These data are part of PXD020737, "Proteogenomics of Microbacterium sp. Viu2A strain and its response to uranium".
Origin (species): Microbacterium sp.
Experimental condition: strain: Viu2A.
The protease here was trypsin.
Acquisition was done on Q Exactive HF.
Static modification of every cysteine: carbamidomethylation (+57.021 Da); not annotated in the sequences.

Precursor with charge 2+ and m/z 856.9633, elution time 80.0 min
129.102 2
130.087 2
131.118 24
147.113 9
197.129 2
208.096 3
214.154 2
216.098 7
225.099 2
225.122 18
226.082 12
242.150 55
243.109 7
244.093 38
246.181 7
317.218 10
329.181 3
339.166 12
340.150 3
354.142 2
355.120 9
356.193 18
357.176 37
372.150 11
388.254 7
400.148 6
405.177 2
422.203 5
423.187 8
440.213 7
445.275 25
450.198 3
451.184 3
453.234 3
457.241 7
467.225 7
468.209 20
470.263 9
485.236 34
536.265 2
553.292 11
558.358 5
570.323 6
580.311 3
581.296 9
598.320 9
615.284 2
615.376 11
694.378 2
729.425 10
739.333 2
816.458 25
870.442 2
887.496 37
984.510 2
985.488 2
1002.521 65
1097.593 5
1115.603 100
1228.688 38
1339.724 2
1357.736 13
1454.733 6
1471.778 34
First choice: LQNEILDASNGLGAAVK
Conf.: firm
Not ruled out: none found
Chemical formula: C73H125N21O26 | Matched intensity: 87% | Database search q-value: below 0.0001 | Observed mass: 1711.912 Da | Order not shown by the fragments: L1-Q2
Peaks accounted for: y1-H2O 129.102; y1-NH3 130.087; y1 147.113; a2 214.154; int(NE-CO) 216.098; b2-NH3 225.122; int(NE-H2O) 226.082; b2 242.150; int(QN) 243.109; int(NE) 244.093; y2 246.181; y3 317.218; b3-NH3 339.166; int(QNE-H2O) 354.142; b3 356.193; int(NEI) 357.176; int(QNE) 372.150; y4 388.254; y5 445.275; a4 457.241; b4-H2O 467.225; b4-NH3 468.209; int(NEIL) 470.263; b4 485.236; y6 558.358; a5 570.323; b5-H2O 580.311; b5-NH3 581.296; b5 598.320; y7 615.376; b6-NH3 694.378; y8 729.425; y9 816.458; y10 887.496; y11-NH3 985.488; y11 1002.521; y12-H2O 1097.593; y12 1115.603; y13 1228.688; y14-H2O 1339.724; y14 1357.736; y15 1471.778